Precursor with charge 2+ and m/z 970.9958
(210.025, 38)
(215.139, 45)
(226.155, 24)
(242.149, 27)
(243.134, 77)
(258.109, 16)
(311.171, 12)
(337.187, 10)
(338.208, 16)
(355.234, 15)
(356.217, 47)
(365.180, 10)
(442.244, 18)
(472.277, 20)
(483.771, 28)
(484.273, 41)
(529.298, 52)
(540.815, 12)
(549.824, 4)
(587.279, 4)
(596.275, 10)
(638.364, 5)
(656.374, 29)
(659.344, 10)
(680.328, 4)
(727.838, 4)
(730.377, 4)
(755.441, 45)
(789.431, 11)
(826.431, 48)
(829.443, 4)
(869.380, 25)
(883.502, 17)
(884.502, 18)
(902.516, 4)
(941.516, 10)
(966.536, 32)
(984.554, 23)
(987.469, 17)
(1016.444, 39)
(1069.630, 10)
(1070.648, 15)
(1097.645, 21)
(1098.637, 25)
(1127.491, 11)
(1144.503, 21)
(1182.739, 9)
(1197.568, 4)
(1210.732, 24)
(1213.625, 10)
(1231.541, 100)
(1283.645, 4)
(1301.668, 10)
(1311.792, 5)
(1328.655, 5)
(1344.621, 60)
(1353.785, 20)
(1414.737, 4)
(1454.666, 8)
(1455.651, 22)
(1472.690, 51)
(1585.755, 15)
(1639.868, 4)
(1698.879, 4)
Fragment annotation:
- a2, 215.139
- internal IQ, 242.149
- b2, 243.134
- b3-H2O, 338.208
- internal LIQ, 355.234
- b3, 356.217
- y4, 596.275
- y11-H2O^2, 727.838
- y6, 869.380
- y7, 1016.444
- y8-NH3, 1127.491
- y8, 1144.503
- y9, 1231.541
- y10, 1344.621
- y11-H2O, 1454.666
- y11-NH3, 1455.651
- y11, 1472.690
- y12, 1585.755
- y13, 1698.879
Call: ELLIQLSQFLC[+57.0215]EEYR (99%)
Molecular formula: C87H137N21O27S; Precursor error: +2.9 ppm; Backbone bonds with an ion: 9 of 14; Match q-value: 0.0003; Residues the ladder does not order: E1-L2, L10-C11, E12-R15

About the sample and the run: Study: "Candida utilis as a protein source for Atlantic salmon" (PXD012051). Derived from Salmo salar. Experimental condition: material: blood plasma. Digested with trypsin. Instrument of acquisition: Q Exactive.